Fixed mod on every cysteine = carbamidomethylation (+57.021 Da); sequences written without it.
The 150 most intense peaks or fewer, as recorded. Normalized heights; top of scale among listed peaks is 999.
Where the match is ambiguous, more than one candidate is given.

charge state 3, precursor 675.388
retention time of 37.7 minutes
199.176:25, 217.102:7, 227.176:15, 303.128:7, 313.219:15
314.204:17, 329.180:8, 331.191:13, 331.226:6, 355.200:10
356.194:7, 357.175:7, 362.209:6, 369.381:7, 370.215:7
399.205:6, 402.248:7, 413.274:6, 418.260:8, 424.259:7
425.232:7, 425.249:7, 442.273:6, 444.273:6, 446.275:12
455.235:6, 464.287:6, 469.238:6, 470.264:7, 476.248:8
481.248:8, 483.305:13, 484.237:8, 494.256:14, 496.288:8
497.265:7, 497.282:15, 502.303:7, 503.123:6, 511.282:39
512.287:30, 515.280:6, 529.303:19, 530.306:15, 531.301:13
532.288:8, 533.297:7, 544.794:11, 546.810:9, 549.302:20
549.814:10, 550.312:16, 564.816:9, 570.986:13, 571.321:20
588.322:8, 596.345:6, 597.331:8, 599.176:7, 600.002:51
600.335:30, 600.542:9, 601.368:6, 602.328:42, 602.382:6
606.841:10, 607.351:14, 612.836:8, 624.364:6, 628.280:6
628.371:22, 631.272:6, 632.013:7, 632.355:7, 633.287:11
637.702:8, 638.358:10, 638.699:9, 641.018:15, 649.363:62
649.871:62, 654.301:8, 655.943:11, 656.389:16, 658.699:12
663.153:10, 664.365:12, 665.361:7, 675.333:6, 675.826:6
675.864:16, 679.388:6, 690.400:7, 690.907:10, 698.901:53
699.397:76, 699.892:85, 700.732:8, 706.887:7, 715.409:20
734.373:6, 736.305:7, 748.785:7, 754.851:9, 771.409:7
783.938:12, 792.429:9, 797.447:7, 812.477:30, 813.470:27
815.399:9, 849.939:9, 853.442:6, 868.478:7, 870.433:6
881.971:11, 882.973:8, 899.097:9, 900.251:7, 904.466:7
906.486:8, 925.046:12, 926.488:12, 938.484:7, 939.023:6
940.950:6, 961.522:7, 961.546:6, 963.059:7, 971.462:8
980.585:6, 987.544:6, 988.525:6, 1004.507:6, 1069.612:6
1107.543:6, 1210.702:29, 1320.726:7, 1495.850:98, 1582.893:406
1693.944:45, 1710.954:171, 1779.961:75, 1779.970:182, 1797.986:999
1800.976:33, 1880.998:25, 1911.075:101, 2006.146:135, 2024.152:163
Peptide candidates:
- LLSQSVVSLREPIAEINR: near certain, 99%
Mods: none | Formula: C88H154N26O28 | Theoretical neutral mass: 2023.1426 Da | Intensity explained: 71% | Cleavages seen: 13 of 17 | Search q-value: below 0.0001 | Organism: Caulobacter vibrioides | Neutral mass: 2023.142 Da
Labelled peaks: b2+ = 227.176, int(SQS) = 303.128, b3+ = 314.204, int(EIN) = 357.175, y3+ = 402.248, b4-H2O+ = 424.259, b4-NH3+ = 425.249, b4+ = 442.273, int(LREP) = 496.288, b5-H2O+ = 511.282, b5+ = 529.303, y9++ = 549.302, y15+++ = 570.986, y15+++ iso1 = 571.321, y10-NH3++ = 597.331, y16+++ = 600.002, y16+++ iso1 = 600.335, y5+ = 602.328, b11++ = 606.841, b6+ = 628.371, y11++ = 649.363, y11++ iso1 = 649.871, y12-NH3++ = 690.400, y12-NH3++ iso1 = 690.907, y12++ = 698.901, y12++ iso1 = 699.397, y12++ iso2 = 699.892, y6+ = 715.409, b8-NH3+ = 797.447, y7+ = 812.477, y10+ = 1210.702, y13+ = 1495.850, y14+ = 1582.893, y15-NH3+ = 1693.944, y15+ = 1710.954, y16-H2O+ = 1779.970, y16+ = 1797.986, y17+ = 1911.075, parent+ = 2024.152

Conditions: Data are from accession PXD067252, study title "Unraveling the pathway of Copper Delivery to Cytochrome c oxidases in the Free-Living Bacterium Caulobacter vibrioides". Species sampled: Caulobacter vibrioides NA1000. Sample details: strain: NA1000; material: whole cells. The digestion used trypsin. Data acquired on timsTOF Pro.